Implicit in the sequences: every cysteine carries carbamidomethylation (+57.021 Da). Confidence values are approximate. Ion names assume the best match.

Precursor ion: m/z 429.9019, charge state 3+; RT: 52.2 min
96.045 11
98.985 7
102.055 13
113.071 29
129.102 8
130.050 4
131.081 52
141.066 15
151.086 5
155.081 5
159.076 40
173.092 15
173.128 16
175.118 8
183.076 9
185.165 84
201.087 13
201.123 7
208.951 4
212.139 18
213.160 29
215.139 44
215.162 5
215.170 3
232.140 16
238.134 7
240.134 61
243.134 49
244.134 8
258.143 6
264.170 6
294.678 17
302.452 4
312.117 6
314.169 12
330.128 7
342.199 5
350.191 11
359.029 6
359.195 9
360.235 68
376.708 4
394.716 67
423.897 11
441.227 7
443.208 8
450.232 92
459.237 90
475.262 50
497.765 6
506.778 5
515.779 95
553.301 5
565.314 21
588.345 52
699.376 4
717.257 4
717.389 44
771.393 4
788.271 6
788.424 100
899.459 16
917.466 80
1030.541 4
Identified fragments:
imm(E): 102.055
a2: 131.081
b2-H2O: 141.066
b2: 159.076
internal-EA-CO: 173.092
internal-TV-CO: 173.128
y1: 175.118
internal-EA-H2O: 183.076
internal-VI-CO: 185.165
internal-EA: 201.087
internal-TV: 201.123
internal-VI: 213.160
internal-IE-CO: 215.139
y2: 232.140
y4++: 238.134
b3-H2O: 240.134
internal-IE: 243.134
b3: 258.143
y5++: 294.678
internal-EAE-H2O: 312.117
internal-IEA: 314.169
internal-EAE: 330.128
internal-VIE: 342.199
y6-H2O++: 350.191
y6++: 359.195
y3: 360.235
y7++: 394.716
p-H2O+++: 423.897
y8-H2O++: 450.232
y8++: 459.237
y4: 475.262
y9-H2O++: 506.778
y9++: 515.779
b6-H2O: 553.301
y10++: 565.314
y5: 588.345
y6-H2O: 699.376
y6: 717.389
y7-NH3: 771.393
y7: 788.424
y8-H2O: 899.459
y8: 917.466
y9: 1030.541
What it could be: {"GTVIEAELDKGR": "99%"}
Molecular formula: C54H94N16O20
Calculated mass: 1286.6830 Da
Explained intensity: 89%
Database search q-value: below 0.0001
Organism: Bacillus atrophaeus
Measured neutral mass: 1286.684 Da
Order not fixed by the main ion series: G1-T2

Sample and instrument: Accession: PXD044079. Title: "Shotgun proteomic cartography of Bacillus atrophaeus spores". The sample analysed here came from Bacillus atrophaeus ATCC 9372. The sample: strain: ATCC 9372; material: spores; extract: SDS-PAGE single band, trypsin digest. Digestion was done with trypsin. Analysis was carried out on Q Exactive HF.